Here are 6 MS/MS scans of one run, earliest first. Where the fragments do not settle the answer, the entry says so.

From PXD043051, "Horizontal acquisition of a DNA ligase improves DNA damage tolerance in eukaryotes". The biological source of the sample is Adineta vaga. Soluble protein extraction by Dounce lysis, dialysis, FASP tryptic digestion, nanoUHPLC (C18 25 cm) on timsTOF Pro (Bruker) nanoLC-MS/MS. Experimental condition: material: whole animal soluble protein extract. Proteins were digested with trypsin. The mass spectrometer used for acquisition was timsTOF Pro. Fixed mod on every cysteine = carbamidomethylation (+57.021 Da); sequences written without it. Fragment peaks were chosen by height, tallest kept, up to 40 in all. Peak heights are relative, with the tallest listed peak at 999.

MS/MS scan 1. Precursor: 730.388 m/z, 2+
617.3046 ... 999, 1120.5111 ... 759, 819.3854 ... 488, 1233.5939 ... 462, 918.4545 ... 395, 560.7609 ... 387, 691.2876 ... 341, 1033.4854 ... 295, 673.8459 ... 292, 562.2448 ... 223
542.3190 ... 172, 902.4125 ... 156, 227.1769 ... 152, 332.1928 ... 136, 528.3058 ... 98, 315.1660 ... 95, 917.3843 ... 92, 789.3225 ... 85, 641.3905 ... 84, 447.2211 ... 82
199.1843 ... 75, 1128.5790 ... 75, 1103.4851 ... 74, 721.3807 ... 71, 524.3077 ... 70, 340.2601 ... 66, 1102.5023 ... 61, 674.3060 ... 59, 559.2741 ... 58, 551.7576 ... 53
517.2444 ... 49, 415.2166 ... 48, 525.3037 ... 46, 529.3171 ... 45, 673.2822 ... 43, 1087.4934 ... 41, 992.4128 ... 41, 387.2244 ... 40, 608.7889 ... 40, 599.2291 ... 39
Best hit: LIISDAKE(+14.02)EDQGK
Posterior probability: 0.35
Alternative assignments: LIISDAKEE(+14.02)DQGK, probability 0.35; LIISDAK(+14.02)EEDQGK, probability 0.15; LIISDAKEED(+14.02)QGK, probability 0.05
Ion assignments (top candidate): y3 332.1928; y4 447.2211; y8 918.4545; y9 1033.4854; y9++ 517.2444; y10 1120.5111; y10++ 560.7609; y11 1233.5939; y11++ 617.3046; y12++ 673.8459; b2 227.1769; b3 340.2601; b5 542.3190; b10 1128.5790; y3-NH3 315.1660; y10-H2O 1102.5023; y10-NH3 1103.4851; y10-H2O++ 551.7576; y11-NH3++ 608.7889; b5-H2O 524.3077; precursor-H2O++ 721.3807

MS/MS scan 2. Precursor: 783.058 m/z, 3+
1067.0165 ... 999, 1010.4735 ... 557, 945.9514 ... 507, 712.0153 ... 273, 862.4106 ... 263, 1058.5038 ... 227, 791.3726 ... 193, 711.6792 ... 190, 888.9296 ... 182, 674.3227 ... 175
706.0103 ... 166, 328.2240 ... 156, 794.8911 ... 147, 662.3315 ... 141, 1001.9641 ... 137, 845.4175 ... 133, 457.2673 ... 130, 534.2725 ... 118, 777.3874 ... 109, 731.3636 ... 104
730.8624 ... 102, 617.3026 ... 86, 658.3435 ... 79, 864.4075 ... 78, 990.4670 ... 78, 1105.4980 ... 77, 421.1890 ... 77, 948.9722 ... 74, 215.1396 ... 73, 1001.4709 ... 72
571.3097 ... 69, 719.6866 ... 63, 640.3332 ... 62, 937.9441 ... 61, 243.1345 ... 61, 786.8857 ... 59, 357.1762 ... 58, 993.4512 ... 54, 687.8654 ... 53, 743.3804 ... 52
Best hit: TILENAN(+0.98)QLNKDQAEQLMDR selected as M+2
Posterior probability: 0.50
Alternative assignments: TILENANQLNKDQAEQLMDR selected as M+3, probability 0.35
Ion assignments (top candidate): y3 421.1890; y4 534.2725; y5 662.3315; y6 791.3726; y7 862.4106; y8 990.4670; y9 1105.4980; y10++ 617.3026; y11++ 674.3227; y12++ 730.8624; y13++ 794.8911; b2 215.1396; b3 328.2240; b4 457.2673; b5 571.3097; int. LEN 357.1762; y12++ M+1 731.3636

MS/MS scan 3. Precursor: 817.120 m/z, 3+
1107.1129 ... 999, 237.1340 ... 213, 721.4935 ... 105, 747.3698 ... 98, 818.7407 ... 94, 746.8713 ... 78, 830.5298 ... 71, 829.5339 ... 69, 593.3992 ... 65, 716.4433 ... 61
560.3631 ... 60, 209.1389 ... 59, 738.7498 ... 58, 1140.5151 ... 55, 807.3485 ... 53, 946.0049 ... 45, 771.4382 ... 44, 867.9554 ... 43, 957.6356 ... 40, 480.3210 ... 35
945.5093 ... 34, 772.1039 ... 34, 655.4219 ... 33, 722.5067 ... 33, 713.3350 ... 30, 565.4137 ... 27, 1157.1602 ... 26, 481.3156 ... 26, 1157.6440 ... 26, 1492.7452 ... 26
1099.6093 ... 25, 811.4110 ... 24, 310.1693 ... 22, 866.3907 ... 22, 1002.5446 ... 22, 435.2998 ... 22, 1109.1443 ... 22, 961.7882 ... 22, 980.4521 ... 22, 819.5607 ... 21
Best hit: HVPILGVLKPGVVSVYENEGNTK
Posterior probability: 0.90
Alternative assignments: none close
Ion assignments: y10 1140.5151; y14 1492.7452; y14++ 746.8713; y18++ 945.5093; y21++ 1107.1129; y22+++ 771.4382; b2 237.1340; b5 560.3631; b7 716.4433; b8 829.5339; b9 957.6356; b13++ 655.4219; a2 209.1389; int. PILGV 480.3210; y14++ M+1 747.3698; b8 M+1 830.5298; y18++ M+1 946.0049

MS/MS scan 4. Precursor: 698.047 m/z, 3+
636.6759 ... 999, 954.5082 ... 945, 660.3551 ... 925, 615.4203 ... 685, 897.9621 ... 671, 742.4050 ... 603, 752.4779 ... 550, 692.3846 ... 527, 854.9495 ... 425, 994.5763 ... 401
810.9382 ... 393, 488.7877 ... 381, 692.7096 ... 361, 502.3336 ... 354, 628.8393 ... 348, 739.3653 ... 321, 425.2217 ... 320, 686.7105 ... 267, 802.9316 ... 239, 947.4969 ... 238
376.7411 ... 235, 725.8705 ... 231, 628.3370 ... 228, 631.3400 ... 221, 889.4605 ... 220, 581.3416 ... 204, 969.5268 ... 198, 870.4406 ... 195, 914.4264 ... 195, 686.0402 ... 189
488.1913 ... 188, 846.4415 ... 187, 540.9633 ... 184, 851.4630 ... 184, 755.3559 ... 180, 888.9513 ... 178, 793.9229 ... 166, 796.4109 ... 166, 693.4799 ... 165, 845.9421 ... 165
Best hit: IALSSHLNFDQNHLVTLR(+14.02)
Posterior probability: 0.85
Alternative assignments: none close
Ion assignments: y4 502.3336; y5 615.4203; y6 752.4779; y6++ 376.7411; y8 994.5763; y10++ 628.8393; y12++ 742.4050; y13++ 810.9382; y15++ 897.9621; y16++ 954.5082; y16+++ 636.6759; y17+++ 660.3551; b13++ 739.3653; y8-H2O++ 488.7877; y14-NH3++ 845.9421; y15-H2O++ 888.9513; y15-NH3++ 889.4605; precursor-NH3+++ 692.3846; y14-NH3++ M+1 846.4415

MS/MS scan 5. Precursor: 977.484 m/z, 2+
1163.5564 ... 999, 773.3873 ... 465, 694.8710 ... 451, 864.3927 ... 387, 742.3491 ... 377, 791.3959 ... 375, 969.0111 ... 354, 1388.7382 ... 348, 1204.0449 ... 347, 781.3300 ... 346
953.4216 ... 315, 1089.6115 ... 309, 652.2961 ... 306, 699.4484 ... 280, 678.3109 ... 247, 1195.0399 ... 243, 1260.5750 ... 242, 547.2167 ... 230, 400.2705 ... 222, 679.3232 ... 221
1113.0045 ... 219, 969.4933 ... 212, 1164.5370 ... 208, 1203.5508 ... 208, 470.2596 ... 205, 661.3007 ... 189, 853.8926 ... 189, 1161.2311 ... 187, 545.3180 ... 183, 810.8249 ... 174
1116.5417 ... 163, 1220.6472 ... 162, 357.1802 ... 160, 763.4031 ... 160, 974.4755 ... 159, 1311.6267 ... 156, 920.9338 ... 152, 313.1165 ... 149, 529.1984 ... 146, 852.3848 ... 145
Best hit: ILNQ(+0.98)SSFPITAENDFEK
Posterior probability: 0.50
Alternative assignments: ILN(+0.98)QSSFPITAENDFEK, probability 0.45
Ion assignments (top candidate): y5 652.2961; y6 781.3300; y7 852.3848; y8 953.4216; y10 1163.5564; y15++ 864.3927; y16++ 920.9338; b4 470.2596; b7 791.3959; b7-H2O 773.3873; a7 763.4031; int. LNQ(+0.98) 357.1802

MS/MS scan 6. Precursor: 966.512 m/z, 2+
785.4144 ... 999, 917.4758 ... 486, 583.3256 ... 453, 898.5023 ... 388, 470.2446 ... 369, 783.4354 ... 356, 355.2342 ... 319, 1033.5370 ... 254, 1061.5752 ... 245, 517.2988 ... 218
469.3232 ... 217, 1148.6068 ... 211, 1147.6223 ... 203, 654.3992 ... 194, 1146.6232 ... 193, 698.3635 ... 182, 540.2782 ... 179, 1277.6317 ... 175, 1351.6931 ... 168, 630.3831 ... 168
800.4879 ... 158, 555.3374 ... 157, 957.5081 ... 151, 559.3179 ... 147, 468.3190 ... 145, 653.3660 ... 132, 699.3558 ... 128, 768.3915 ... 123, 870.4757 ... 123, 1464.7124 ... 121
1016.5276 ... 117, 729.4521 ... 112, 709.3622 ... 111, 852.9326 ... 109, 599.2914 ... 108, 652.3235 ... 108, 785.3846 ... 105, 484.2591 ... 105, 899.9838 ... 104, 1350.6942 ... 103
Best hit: ILEIWESYLPEANKIN
Posterior probability: 0.90
Alternative assignments: none close
Ion assignments: y5 559.3179; y7 785.4144; y8 898.5023; y9 1061.5752; y10 1148.6068; y11 1277.6317; b9 1147.6223; y7-NH3 768.3915; b8-H2O 1016.5276; precursor-H2O++ 957.5081; int. PEANK 540.2782; int. PEANKI 653.3660